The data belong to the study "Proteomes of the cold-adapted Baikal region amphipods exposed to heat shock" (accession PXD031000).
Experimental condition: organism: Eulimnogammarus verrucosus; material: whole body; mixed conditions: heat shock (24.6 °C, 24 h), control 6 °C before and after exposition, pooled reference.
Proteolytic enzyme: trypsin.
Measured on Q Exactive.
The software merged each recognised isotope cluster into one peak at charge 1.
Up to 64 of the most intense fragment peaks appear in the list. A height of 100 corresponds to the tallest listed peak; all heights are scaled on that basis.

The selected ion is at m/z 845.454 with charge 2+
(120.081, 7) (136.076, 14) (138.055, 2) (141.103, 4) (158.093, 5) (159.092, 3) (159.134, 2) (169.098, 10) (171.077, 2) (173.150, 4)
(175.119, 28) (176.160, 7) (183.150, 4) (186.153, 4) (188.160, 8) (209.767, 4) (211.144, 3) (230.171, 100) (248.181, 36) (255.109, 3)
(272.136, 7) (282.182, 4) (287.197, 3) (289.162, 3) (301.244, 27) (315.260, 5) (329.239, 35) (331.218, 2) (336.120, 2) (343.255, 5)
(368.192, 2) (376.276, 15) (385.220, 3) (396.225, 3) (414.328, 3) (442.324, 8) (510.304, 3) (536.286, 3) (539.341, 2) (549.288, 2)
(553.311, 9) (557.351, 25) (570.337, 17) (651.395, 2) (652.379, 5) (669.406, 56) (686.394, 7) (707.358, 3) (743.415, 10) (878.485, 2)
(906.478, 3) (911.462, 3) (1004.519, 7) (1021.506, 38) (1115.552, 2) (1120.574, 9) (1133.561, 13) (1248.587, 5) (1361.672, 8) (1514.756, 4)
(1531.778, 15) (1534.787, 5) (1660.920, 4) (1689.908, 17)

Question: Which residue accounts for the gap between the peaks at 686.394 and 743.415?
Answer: The separation is 57.021, consistent with glycine (G) at residue mass 57.021.

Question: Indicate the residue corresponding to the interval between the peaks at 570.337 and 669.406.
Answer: The residue matching the gap of 99.069 is valine (V), residue mass 99.068.

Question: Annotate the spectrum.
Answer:
175.119,y1
289.162,y2
570.337,y5
669.406,y6
1004.519,y9
1133.561,y10
1248.587,y11
1361.672,y12
329.239,b1
442.324,b2
557.351,b3
686.394,b4
743.415,b5
906.478,b6
1021.506,b7
1120.574,b8
158.093,y1-NH3
272.136,y2-NH3
385.220,y3-NH3
553.311,y5-NH3
652.379,y6-NH3
1115.552,y10-H2O
539.341,b3-H2O
301.244,a1
414.328,a2
878.485,a6
1689.908,precursor
141.103,int(PA-CO)
169.098,int(PA)
282.182,int(PAL)
336.120,int(GYD)
396.225,int(PALN)
136.076,Imm-Y
230.171,tag ion

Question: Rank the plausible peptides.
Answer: {"(+229.16)-VIDEGYDVPALNR": "near certain"}

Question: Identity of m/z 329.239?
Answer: It is b1 at m/z 329.239: the first residue (V), charge 1+.

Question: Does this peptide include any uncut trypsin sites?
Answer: No site was missed.

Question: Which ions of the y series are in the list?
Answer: y1, y2, y5, y6, y9, y10, y11 and y12.

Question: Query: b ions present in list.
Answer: b1, b2, b3, b4, b5, b6, b7 and b8.